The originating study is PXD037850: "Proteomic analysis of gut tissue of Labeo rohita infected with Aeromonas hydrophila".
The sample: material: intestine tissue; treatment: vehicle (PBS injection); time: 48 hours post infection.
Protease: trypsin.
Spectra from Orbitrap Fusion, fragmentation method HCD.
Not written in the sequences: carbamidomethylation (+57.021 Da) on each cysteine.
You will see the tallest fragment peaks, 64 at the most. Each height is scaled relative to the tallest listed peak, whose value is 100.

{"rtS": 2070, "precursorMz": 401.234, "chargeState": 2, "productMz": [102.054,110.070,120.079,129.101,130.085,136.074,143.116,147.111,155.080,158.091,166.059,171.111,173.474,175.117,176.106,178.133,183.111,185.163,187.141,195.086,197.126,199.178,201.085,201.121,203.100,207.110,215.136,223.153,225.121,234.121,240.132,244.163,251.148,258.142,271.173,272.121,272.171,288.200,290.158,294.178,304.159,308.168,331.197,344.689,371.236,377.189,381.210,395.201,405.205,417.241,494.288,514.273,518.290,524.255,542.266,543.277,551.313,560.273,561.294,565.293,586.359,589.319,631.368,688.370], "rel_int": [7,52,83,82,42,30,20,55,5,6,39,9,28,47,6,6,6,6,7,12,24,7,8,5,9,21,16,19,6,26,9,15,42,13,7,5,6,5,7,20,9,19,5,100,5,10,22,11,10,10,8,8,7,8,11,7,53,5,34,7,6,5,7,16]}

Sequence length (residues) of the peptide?
Length: 7 residues.

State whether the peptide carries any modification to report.
No, nothing to report.

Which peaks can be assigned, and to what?
y1 at 147.111, y2 at 294.178, y3 at 381.210, y4 at 494.288, y5 at 551.313, y6 at 688.370, y6^2+ at 344.689, b2 at 251.148, b3 at 308.168, y1-H2O at 129.101, y1-NH3 at 130.085, b3-H2O at 290.158, a2 at 223.153, GI-CO internal at 143.116, GI internal at 171.111, IS-H2O internal at 183.111, HG internal at 195.086, IS internal at 201.121, GIS-H2O internal at 240.132, GIS internal at 258.142, HGIS internal at 395.201, Imm-H at 110.070, Imm-F at 120.079

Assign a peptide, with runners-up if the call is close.
IHGISFK
Estimated probability: 0.99
Runners-up: nothing close